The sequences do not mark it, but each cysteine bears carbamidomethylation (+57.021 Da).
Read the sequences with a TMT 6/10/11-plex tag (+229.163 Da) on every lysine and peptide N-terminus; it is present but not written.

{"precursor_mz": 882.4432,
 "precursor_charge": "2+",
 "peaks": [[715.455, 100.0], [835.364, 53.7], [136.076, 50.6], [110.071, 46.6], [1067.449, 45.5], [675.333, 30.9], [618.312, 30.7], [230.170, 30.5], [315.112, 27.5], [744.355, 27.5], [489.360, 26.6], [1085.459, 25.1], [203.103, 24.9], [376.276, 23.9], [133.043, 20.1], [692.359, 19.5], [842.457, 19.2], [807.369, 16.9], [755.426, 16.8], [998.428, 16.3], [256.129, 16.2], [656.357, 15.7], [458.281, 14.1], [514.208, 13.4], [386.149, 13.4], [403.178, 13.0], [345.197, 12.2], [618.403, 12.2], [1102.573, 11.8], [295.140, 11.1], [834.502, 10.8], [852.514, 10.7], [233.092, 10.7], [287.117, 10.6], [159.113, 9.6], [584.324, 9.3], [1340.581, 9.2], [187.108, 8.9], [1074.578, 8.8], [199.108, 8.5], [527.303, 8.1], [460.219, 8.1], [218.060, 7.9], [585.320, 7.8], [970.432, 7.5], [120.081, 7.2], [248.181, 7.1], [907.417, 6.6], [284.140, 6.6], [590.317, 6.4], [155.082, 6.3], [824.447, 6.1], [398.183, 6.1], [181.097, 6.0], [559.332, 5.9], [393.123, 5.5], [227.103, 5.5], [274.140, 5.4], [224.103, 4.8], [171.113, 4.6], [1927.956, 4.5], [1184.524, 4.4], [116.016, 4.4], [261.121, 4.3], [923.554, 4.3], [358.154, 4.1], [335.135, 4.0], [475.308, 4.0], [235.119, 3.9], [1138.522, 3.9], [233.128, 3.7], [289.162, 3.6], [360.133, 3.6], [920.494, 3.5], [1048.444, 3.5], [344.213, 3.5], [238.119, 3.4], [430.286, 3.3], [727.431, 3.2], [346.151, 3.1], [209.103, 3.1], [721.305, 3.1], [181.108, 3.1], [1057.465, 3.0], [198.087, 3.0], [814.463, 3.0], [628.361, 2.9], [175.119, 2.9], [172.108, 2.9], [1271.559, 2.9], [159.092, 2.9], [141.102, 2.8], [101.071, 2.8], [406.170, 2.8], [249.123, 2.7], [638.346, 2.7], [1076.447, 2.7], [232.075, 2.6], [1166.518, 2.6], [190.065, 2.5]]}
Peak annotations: [(203.103, "y2"), (344.213, "b2"), (585.320, "b5"), (656.357, "b6"), (755.426, "b7"), (842.457, "b8"), (1102.573, "b10"), (807.369, "y7-H2O"), (638.346, "b6-H2O"), (824.447, "b8-H2O"), (628.361, "a6"), (727.431, "a7"), (814.463, "a8"), (1074.578, "a10"), (120.081, "F immonium"), (136.076, "Y immonium"), (230.170, "whole tag")]
Peptide candidates:
1) GGPGSAVSPYPTFNPS - medium

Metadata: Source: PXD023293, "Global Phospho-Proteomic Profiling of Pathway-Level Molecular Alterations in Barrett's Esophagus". The sample analysed here came from Homo sapiens. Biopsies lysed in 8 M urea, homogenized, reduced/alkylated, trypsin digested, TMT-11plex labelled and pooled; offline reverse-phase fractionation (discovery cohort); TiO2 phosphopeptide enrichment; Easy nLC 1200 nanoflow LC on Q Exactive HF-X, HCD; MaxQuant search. Experimental condition: material: esophageal biopsy; multiplexed: Barrett's esophagus, paired adjacent normal and non-Barrett's control biopsies. Peptides were produced with trypsin as the protease. The data come from Q Exactive HF-X. Fragment m/z values are singly charged equivalents where a charge could be assigned, and as recorded otherwise.